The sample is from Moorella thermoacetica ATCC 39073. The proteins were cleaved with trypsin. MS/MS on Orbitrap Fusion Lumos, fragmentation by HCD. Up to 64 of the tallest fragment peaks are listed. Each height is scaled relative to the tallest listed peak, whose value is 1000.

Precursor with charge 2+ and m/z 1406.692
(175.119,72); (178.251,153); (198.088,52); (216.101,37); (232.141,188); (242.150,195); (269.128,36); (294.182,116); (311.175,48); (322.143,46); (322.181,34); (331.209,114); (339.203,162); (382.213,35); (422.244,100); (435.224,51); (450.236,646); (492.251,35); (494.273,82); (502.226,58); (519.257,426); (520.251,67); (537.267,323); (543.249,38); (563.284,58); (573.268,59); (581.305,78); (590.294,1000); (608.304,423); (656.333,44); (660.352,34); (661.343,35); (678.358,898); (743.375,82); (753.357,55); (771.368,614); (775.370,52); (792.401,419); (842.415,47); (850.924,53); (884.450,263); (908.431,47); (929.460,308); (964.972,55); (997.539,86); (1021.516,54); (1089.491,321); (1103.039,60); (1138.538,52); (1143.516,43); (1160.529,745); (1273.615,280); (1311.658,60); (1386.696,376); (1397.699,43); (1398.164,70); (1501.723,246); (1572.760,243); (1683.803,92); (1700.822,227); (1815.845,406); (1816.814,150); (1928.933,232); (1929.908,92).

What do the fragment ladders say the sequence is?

The precursor is at m/z 1406.692, its charge is 2+, and its neutral mass is 2811.369 Da.

Series: y; read from: C-terminus; start: water plus a proton (19.018):
y1 175.119: +156.101 = R
y2 232.141: +57.022 = G
y3 331.209: +99.068 = V
y4 494.273: +163.064 = Y
y5 581.305: +87.032 = S
y6 678.358: +97.053 = P
y7 792.401: +114.043 = N
y8 929.460: +137.059 = H
y9 1089.491: +160.031 = C(+57.02)
y10 1160.529: +71.038 = A
y11 1273.615: +113.086 = L/I
y12 1386.696: +113.081 = L/I
y13 1501.723: +115.027 = D
y14 1572.760: +71.037 = A
y15 1700.822: +128.062 = Q
y16 1815.845: +115.023 = D
y17 1928.933: +113.088 = L/I
The gap from the last y ion to the whole peptide (MH+) is 883.44, which corresponds to a gap (residues unknown)

b-ion ladder, read starting at the N-terminus, from a single proton (1.007):
b? 450.236: +449.229 = a gap (residues unknown)
b? 537.267: +87.031 = S
b? 608.304: +71.037 = A
b? 771.368: +163.064 = Y
b? 884.450: +113.082 = L/I
b? 997.539: +113.089 = L/I
b? 1311.658: +314.119 = a gap that fits Q + W (order open)

Sequence with mass gaps: (449.229 Da)SAYLLDQADLLAC(+57.02)HNPSYVGR. Read L as L or I.

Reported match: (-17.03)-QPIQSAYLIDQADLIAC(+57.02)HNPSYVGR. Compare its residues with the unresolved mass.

(-17.03)-QPIQ weighs 449.227, for the gap of 449.229.
The whole peptide comes to 2811.365 Da, against 2811.369 measured.

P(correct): 99%
Peak annotations:
b6-H2O	590.29
y6	678.36
y10	1160.53
b4	450.24
b7	771.37
b5-H2O	519.26
b6	608.30
y7	792.40
y16	1815.85
y12	1386.70
b5	537.27
y9	1089.49
y8	929.46
y11	1273.62
b8	884.45
y13	1501.72
y14	1572.76
y17	1928.93
y15	1700.82
int IQ	242.15
y2	232.14
int PIQ	339.20
a3	294.18
y3	331.21
y15-NH3	1683.80
b9	997.54
y4	494.27
a7	743.38
y5	581.31
y1	175.12
y19^2	1103.04
b12	1311.66
y17^2	964.97
b7-H2O	753.36
y18^2	1021.52
y7-NH3	775.37
int SAYL	435.22
y16^2	908.43
y6-H2O	660.35